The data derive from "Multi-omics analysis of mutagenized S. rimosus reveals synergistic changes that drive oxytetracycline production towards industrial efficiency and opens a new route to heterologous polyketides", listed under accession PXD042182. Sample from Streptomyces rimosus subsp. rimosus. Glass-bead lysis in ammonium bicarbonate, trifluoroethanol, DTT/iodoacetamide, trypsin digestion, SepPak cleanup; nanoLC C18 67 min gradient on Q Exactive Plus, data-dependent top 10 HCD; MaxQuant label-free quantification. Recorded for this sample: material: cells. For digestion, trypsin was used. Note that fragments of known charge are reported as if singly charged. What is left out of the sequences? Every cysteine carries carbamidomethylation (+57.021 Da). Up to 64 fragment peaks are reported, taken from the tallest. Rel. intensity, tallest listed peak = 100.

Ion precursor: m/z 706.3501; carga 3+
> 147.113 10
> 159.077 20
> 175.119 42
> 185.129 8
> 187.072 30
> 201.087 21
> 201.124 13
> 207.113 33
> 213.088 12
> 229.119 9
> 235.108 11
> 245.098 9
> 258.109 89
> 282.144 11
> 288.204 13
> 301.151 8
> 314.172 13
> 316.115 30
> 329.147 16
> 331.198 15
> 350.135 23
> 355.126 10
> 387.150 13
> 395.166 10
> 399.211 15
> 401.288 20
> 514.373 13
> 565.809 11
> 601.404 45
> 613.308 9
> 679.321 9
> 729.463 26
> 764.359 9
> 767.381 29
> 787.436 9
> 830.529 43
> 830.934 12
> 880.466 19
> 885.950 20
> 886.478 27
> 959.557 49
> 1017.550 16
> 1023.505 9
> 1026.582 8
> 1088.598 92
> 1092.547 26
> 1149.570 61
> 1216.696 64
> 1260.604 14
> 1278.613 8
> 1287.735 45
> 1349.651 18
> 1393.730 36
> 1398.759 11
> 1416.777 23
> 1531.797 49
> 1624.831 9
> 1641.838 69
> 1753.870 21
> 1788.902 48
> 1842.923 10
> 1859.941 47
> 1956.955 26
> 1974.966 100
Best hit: AADAEQDEAKEETQSLLLR
Certainty: 99%
Mods: none
Calculated monoisotopic mass: 2116.0284 Da
Mass error: +0.0 ppm
Explained intensity: 64%
Bonds covered: 16 of 18
From protein: Serine--tRNA ligase (serS, A0ABY3Z2B6)
Residues: 70-88
Fragment annotation:
y1	175.119
y2	288.204
y3	401.288
y4	514.373
y5	601.404
y6	729.463
y8	959.557
y9	1088.598
y10	1216.696
y11	1287.735
y12	1416.777
y13	1531.797
y15	1788.902
y16	1859.941
y17	1974.966
y18++	1023.505
b3	258.109
b4	329.147
y12-H2O	1398.759
y14-H2O	1641.838
y15-H2O++	885.950
y16-NH3	1842.923
y17-H2O	1956.955
a4	301.151
internal AD-CO	159.077
internal AD	187.072
internal AE	201.087
internal SL	201.124
internal DAE	316.115
internal ADAE	387.150